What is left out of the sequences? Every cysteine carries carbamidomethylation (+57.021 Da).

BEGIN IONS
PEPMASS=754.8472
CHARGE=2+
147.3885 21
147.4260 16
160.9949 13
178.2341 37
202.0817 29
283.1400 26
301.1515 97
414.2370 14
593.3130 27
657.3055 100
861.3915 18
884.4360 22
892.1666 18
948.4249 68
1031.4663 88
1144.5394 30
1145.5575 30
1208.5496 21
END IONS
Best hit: NSVLM(+15.99)SGFPHEM(+15.99)K
Confidence in the match: 0.65
Could also be: NSVIM(+15.99)SGFPHEM(+15.99)K (prob. 0.35)
I/L variants: identical fragment masses.
Neutral mass: 1507.680 Da
Identified fragments, taking the likeliest candidate: [(657.3055, "y5"), (861.3915, "y7"), (948.4249, "y8"), (1208.5496, "y10"), (202.0817, "b2"), (301.1515, "b3"), (414.2370, "b4"), (1031.4663, "y9-CH4SO"), (283.1400, "b3-H2O")]

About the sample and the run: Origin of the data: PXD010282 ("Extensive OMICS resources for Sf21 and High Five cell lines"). The study's record names Spodoptera frugiperda and Trichoplusia ni. Conditions of this sample: strain: High Five; material: cells; extract: tryptic peptides, high pH reversed-phase prefractionated; method: MaxQuant Andromeda peak list, HCD FTMS. For digestion, trypsin was used. These are deconvoluted peaks, so an ion of higher charge, the precursor included, can appear at its 1+ m/z.